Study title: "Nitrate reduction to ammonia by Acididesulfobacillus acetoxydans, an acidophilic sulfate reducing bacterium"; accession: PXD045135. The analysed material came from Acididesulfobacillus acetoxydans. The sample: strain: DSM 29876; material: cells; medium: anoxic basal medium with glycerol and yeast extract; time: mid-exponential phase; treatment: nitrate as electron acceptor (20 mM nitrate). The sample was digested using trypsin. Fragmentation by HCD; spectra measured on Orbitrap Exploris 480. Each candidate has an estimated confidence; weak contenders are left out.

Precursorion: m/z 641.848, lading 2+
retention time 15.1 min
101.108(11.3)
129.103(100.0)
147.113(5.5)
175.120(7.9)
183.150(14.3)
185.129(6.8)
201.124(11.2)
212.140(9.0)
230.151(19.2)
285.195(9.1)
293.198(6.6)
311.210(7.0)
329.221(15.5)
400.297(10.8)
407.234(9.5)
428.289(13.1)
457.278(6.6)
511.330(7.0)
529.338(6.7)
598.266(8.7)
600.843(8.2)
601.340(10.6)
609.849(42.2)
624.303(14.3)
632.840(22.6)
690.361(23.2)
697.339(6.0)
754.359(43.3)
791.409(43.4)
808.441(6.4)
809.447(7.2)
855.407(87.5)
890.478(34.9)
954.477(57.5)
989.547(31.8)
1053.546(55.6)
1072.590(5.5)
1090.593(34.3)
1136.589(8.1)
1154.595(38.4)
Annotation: 101.108 = a1 | 175.120 = y1 | 201.124 = TV internal | 212.140 = b2-H2O | 230.151 = b2 | 311.210 = b3-H2O | 329.221 = b3 | 400.297 = a4 | 428.289 = b4 | 511.330 = b5-H2O | 529.338 = b5 | 598.266 = y4 | 609.849 = parent-CH4SO^2+ | 632.840 = parent-H2O^2+ | 690.361 = y6-CH4SO | 697.339 = y5 | 754.359 = y6 | 791.409 = y7-CH4SO | 855.407 = y7 | 890.478 = y8-CH4SO | 954.477 = y8 | 989.547 = y9-CH4SO | 1053.546 = y9 | 1090.593 = y10-CH4SO | 1136.589 = y10-H2O | 1154.595 = y10
Interpretation: KTVVTGVEM(ox)FR, probability 99%
PTMs: oxidation on M9
Chemical formula: C56H95N15O17S
Calculated mass: 1281.6751 Da
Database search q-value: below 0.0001
From protein: Elongation factor Tu (tuf, A0A8S0W6T7)
Protein positions: 259-269
Measured neutral mass: 1281.681 Da
Order taken from the database: E8-F10